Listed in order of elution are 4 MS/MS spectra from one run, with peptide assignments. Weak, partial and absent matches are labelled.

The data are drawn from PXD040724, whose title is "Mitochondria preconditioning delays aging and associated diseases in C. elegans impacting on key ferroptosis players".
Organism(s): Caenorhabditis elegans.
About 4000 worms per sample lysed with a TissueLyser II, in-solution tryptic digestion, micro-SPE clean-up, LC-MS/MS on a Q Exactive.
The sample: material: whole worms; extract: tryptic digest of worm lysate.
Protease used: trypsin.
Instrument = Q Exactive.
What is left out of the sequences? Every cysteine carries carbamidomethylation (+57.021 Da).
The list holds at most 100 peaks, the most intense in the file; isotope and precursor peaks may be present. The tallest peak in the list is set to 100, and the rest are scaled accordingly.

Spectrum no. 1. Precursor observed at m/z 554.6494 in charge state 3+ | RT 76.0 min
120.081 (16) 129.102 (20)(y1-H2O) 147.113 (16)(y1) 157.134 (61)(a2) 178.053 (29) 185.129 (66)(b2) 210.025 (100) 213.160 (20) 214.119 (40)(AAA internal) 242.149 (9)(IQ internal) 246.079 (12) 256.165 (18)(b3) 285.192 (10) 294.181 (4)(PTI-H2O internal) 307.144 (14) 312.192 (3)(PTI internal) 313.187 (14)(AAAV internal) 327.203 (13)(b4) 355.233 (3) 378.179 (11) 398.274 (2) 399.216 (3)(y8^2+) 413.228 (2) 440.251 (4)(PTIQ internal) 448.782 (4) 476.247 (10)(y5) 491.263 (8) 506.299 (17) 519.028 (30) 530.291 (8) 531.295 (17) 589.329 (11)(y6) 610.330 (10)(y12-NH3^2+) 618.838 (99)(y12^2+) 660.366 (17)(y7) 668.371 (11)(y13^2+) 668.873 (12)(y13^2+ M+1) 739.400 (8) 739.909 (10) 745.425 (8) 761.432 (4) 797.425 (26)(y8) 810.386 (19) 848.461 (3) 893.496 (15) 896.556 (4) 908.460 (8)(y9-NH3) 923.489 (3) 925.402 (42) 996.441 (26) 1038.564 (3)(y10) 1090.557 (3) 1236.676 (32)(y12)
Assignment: IAAAVPTIQHALSNGAK
P(correct): 99%
Chemical formula: C73H124N22O22 | Monoisotopic mass: 1660.9261 Da | Intensity explained: 53% | Backbone bonds with an ion: 10 of 16 | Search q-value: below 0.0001

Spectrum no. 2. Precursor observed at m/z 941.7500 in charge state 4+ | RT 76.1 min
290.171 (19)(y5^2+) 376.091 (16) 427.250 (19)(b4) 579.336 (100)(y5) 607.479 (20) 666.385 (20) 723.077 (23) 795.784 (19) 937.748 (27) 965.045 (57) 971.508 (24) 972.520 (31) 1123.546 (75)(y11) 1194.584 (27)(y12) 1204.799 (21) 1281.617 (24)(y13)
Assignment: LEAIAGQKPALAPKPTNLGGPSASAAASAGDSGEVPAHVR
P(correct): 60%
Also possible: something unlisted 40%

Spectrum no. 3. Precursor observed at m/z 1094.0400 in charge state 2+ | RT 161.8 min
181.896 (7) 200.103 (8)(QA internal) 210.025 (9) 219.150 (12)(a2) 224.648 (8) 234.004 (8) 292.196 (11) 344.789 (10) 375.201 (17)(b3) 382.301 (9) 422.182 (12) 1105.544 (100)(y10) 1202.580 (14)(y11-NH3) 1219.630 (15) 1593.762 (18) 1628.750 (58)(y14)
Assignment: FVQALFDFNPQESGELAFK
P(correct): 60%
Also possible: something unlisted 40%

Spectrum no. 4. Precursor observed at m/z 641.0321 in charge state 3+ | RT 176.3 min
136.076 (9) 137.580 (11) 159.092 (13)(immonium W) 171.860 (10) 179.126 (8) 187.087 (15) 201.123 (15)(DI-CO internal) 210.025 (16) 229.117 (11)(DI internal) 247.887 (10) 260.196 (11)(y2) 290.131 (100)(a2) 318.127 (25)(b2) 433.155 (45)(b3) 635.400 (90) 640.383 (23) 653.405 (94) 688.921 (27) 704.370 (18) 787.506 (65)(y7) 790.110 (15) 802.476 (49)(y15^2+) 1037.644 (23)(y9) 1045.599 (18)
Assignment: MWDIAPGIHLPVIFALK
P(correct): 90%
Chemical formula: C94H145N21O20S | Monoisotopic mass: 1920.0695 Da | Intensity explained: 50% | Backbone bonds with an ion: 5 of 16 | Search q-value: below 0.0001